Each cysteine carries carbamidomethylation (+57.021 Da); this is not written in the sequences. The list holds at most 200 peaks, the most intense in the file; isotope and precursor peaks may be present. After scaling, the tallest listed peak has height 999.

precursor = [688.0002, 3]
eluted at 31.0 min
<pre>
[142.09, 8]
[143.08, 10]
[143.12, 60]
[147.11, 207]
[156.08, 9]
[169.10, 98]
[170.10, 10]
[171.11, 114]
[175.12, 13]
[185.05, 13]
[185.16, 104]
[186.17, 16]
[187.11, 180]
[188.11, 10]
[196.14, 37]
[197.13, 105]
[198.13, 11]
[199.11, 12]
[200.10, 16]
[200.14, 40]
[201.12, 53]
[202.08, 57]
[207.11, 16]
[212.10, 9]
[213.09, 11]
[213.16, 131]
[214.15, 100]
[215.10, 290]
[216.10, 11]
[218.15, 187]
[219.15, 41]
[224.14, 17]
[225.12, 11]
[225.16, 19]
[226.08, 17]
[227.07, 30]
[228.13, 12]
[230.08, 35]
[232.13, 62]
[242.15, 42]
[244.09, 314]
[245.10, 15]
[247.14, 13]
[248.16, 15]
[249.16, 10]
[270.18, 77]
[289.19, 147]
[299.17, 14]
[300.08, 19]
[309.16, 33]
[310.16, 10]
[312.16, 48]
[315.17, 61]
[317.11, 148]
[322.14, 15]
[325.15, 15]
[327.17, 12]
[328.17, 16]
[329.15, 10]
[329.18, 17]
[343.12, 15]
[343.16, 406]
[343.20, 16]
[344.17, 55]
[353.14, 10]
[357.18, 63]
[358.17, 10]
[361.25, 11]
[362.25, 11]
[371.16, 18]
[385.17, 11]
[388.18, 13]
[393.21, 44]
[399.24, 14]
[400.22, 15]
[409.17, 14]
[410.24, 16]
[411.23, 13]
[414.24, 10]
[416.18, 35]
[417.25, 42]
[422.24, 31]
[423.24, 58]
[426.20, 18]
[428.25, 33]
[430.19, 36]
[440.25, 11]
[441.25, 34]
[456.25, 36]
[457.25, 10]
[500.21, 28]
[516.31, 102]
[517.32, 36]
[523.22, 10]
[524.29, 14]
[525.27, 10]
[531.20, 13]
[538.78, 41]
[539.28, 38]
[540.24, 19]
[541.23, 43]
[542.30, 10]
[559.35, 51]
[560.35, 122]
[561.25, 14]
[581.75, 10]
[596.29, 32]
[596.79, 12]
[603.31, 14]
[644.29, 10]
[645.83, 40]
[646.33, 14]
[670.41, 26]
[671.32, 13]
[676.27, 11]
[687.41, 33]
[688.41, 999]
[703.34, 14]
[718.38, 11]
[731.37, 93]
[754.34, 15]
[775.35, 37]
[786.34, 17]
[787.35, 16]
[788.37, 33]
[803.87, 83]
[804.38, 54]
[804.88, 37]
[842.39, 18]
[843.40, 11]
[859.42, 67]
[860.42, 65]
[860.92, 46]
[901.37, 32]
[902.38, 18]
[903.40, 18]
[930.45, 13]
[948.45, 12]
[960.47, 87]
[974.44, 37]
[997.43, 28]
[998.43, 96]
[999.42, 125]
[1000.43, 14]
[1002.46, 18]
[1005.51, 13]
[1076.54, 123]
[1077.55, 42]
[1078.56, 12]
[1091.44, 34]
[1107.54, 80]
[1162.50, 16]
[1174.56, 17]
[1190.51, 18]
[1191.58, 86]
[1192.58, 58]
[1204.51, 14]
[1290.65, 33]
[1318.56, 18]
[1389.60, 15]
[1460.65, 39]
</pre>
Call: VDQLSNDVN[Deamidated]AMRSDVQAAK
Certainty: 0.99
Modified residues: deamidation on N9; Elemental formula: C83H140N26O33S; Monoisotopic mass: 2060.9797 Da; Mass error: -0.4 ppm; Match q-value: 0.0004; Protein's organism: Escherichia coli; Measured neutral mass: 2060.979 Da
Peak labels:
mz,ion
147.11,y1
187.11,a2
188.11,a2 isotope
200.14,y2-18
201.12,y2-17
215.10,b2
218.15,y2
219.15,y2 isotope
289.19,y3
299.17,internal VQA
315.17,a3
317.11,internal SND
325.15,b3-18
329.15,internal NDV
329.18,internal QLS
343.16,b3
344.17,b3 isotope
357.18,internal DQL
399.24,y4-18
400.22,y4-17
416.18,internal SNDV
417.25,y4
428.25,a4
430.19,internal LSND
456.25,b4
457.25,b4 isotope
516.31,y5
517.32,y5 isotope
525.27,b5-18
538.78,y10^2
539.28,y10^2 isotope
596.29,y11^2
596.79,y11^2 isotope
645.83,y12^2
646.33,y12^2 isotope
703.34,y13^2
718.38,y7
754.34,b7-18
803.87,y15^2
804.38,y15^2 isotope
804.88,y15^2 2nd isotope
1005.51,y9
1076.54,y10
1077.55,y10 isotope
1078.56,y10 2nd isotope
1191.58,y11
1192.58,y11 isotope
1290.65,y12

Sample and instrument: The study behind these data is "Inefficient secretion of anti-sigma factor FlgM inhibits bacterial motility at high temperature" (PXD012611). The biological material was derived from Escherichia coli. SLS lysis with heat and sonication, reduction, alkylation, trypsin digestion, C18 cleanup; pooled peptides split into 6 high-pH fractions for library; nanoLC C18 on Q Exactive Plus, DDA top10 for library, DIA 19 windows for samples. Protein cleavage by trypsin.